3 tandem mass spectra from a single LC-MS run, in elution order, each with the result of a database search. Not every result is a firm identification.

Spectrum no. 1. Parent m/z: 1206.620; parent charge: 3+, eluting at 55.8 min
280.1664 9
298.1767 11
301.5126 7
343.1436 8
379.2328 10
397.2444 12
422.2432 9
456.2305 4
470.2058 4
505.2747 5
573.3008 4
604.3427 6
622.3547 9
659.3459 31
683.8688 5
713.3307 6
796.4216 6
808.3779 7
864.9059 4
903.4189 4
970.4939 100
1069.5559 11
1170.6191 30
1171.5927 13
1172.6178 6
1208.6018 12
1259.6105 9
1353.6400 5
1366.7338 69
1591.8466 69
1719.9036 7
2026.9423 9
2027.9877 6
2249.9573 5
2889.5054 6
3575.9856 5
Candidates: {"IVC[Carbamidomethyl]TVTGN[Deamidated]GLKDPDWAVAGAPQPVTVPVDAAAAAER": "80%"}
Interpreted peaks: 970.4939 = y10, 1366.7338 = y14, 1591.8466 = y16, 659.3459 = y7, 1170.6191 = y12, 1171.5927 = y24-NH3 2+, 397.2444 = int(PVTV), 1069.5559 = y11, 298.1767 = int(PVT), 1259.6105 = b12, 280.1664 = int(PVT-H2O), 622.3547 = int(PQPVTV), 1719.9036 = y18, 796.4216 = y16 2+, 683.8688 = y14 2+, 864.9059 = b16 2+, 573.3008 = b5, 903.4189 = b9, 470.2058 = int(PDWA), 456.2305 = b4-H2O

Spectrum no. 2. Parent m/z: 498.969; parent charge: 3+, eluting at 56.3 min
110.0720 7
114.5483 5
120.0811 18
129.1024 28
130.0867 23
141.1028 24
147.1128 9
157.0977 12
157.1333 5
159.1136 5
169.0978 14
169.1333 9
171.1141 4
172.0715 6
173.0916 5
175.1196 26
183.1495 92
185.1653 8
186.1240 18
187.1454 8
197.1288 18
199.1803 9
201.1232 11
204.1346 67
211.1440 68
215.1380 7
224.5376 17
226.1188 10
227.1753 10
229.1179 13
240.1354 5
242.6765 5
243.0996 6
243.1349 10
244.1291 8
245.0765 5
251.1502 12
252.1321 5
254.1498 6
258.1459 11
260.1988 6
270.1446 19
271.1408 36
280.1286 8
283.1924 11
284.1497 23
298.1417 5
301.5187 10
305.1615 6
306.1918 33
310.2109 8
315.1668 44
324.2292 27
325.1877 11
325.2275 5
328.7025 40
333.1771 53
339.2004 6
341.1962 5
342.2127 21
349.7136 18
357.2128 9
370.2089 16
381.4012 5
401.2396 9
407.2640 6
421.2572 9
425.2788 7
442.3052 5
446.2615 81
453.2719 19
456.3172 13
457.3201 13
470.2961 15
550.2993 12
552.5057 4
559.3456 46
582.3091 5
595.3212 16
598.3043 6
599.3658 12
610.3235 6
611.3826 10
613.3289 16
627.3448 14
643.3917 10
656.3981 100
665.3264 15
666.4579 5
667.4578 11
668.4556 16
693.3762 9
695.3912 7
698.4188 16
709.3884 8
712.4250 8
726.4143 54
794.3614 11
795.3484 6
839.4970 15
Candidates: {"VGNVKDLLPLLE[Carbamidomethyl]K": "65%", "VGNVKDLLPLLEK[Carbamidomethyl]": "10%"}
The fragments leave the site open.
Interpreted peaks (first sequence): 656.3981 = y5, 446.2615 = y3, 726.4143 = b7, 333.1771 = y2, 559.3456 = y4, 315.1668 = y2-H2O, 328.7025 = y5 2+, 271.1408 = b3, 129.1024 = a2, 324.2292 = int(LLP), 130.0867 = y1-NH3, 342.2127 = a4, 698.4188 = y12 2+, 613.3289 = b6, 595.3212 = b6-H2O, 370.2089 = b4, 839.4970 = b8, 470.2961 = int(KDLL), 157.0977 = b2, 147.1128 = y1, 357.2128 = int(KDL), 709.3884 = b7-NH3

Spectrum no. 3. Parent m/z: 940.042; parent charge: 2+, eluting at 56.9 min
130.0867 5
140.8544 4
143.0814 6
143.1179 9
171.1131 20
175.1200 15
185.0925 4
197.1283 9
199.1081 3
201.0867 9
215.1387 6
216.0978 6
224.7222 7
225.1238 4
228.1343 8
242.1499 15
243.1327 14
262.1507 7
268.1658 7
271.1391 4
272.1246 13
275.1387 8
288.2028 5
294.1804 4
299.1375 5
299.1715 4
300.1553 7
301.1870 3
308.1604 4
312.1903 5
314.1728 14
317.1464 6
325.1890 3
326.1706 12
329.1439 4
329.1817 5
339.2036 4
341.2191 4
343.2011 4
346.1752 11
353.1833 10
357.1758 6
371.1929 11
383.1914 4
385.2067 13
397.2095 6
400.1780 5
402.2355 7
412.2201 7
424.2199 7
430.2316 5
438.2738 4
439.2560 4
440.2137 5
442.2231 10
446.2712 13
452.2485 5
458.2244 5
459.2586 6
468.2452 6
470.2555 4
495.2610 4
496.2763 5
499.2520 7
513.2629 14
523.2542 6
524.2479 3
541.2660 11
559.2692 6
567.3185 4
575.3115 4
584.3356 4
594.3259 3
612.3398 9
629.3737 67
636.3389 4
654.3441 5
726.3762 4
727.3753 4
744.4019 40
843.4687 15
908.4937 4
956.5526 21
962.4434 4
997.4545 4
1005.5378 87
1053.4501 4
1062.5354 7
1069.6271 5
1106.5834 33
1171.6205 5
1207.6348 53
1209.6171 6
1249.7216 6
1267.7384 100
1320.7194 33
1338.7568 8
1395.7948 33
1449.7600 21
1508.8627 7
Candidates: {"VAAELGAPTILVN[Deamidated]NAGVLR": "99%"}
Modified residues: deamidation on N13
Cleavages seen: 12 of 18
Order taken from the database: V1-A2, G6-A7, P8-T9, N14-V17
Interpreted peaks: 1267.7384 = y12, 629.3737 = y6, 744.4019 = y7, 1395.7948 = y14, 956.5526 = y9, 171.1131 = b2, 175.1200 = y1, 242.1499 = b3, 843.4687 = y8, 314.1728 = int(AEL), 272.1246 = int(AAE), 385.2067 = int(AAEL), 371.1929 = b4, 353.1833 = b4-H2O, 143.1179 = a2, 612.3398 = b7, 228.1343 = int(AGV), 300.1553 = int(ELG), 1249.7216 = y12-H2O, 288.2028 = y2, 1069.6271 = y10, 312.1903 = int(PTI), 727.3753 = y7-NH3, 341.2191 = int(AGVL), 294.1804 = int(PTI-H2O), 329.1439 = int(VN[Deamidated]N), 339.2036 = int(LGAP), 594.3259 = b7-H2O

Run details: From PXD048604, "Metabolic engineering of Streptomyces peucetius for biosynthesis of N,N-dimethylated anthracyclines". Sampled organism(s): Streptomyces peucetius subsp. caesius. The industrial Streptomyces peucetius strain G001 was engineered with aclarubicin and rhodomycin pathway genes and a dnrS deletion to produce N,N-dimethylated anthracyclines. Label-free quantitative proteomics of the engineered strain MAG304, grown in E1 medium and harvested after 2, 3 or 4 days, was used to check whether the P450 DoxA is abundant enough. Biomass lysed in SDS buffer, chloroform-methanol precipitation, RapiGest, DTT/iodoacetamide, trypsin digestion, StageTip C18 desalting; nanoLC (HSS T3 C18) on Q Exactive HF, positive DDA, MaxQuant LFQ. Digestion protease: trypsin. Precursors were fragmented using HCD; instrument: Q Exactive HF.